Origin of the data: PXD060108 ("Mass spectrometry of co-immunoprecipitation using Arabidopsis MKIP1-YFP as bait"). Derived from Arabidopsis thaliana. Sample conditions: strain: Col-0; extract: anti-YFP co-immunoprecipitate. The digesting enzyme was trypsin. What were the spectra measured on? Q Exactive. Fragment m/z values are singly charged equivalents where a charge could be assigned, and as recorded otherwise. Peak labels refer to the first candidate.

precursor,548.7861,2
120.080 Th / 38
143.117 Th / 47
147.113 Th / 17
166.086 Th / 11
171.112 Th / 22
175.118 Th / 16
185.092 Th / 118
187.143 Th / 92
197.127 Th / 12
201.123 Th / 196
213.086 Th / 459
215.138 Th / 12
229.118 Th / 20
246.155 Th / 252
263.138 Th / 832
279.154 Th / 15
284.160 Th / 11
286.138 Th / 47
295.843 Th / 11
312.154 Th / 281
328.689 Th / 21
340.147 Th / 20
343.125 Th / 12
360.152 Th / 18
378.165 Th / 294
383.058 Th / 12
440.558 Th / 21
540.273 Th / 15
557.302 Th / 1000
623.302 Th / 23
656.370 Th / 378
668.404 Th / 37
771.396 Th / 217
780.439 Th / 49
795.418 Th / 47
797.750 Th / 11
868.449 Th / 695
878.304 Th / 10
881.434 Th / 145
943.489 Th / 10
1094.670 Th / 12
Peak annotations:
ion	m/z
y1	175.118
int. PD-CO	185.092
int. VP	197.127
a2	201.123
int. PD	213.086
b2	229.118
y2	246.155
y5²⁺	279.154
int. VDA	286.138
int. PDV	312.154
y6²⁺	328.689
y5	557.302
int. PDVPVD	623.302
y6	656.370
y7	771.396
y8	868.449
Proposed peptide: DLPDVPVDAR, probability 99%
Modified residues: none; Calculated mass: 1095.5560 Da; Precursor mass error: +1.5 ppm; Intensity explained: 68%; Cleavages seen: 6 of 9; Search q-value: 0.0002; Observed mass: 1095.558 Da; Stretches of unproven order: D1-L2, P6-D8